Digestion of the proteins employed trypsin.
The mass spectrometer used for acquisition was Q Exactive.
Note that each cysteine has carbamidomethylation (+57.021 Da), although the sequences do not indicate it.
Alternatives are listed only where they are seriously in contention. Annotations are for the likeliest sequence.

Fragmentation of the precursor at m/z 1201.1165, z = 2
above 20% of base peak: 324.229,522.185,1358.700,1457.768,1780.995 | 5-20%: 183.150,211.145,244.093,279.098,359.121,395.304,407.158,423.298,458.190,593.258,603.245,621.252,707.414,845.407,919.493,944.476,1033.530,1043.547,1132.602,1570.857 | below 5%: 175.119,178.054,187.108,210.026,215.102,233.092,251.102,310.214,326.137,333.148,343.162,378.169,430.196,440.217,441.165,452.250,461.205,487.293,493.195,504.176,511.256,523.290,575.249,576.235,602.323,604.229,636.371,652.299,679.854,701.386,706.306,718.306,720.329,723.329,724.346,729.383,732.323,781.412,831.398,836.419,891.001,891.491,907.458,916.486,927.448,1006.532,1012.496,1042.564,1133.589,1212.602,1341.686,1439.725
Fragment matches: y4 = 452.250, y5 = 523.290, y6 = 636.371, y7 = 707.414, y9 = 919.493, y10 = 1033.530, y11 = 1132.602, y13 = 1358.700, y13^2+ = 679.854, y14 = 1457.768, y14^2+ = 729.383, y15 = 1570.857, y17 = 1780.995, y17^2+ = 891.001, b2 = 279.098, b3 = 407.158, b4 = 522.185, b5 = 621.252, b6 = 718.306, b7 = 831.398, b8 = 944.476, b9 = 1043.547, y13-NH3 = 1341.686, b4-H2O = 504.176, b5-H2O = 603.245, b5-NH3 = 604.229, b8-NH3 = 927.448, a2 = 251.102, a5 = 593.258, a8 = 916.486, internal PL-CO = 183.150, internal DV-CO = 187.108, internal PL = 211.145, internal DV = 215.102, internal DQ = 244.093, internal VPL = 310.214, internal PLI = 324.229, internal QDV = 343.162, internal DQD = 359.121, internal VPLI = 423.298, internal QDVP = 440.217, internal DQDV = 458.190, internal PEVNPD = 652.299
Candidate: YDQDVPLIVPEVNPDAIAGFTK (secure)
Calculated monoisotopic mass: 2400.2213 Da
Mass error: -1.2 ppm
Share of listed intensity explained: 85%
Bonds covered: 15 of 21
Order not fixed by the main ion series: Y1-D2, P10-E11, P14-D15, G19-K22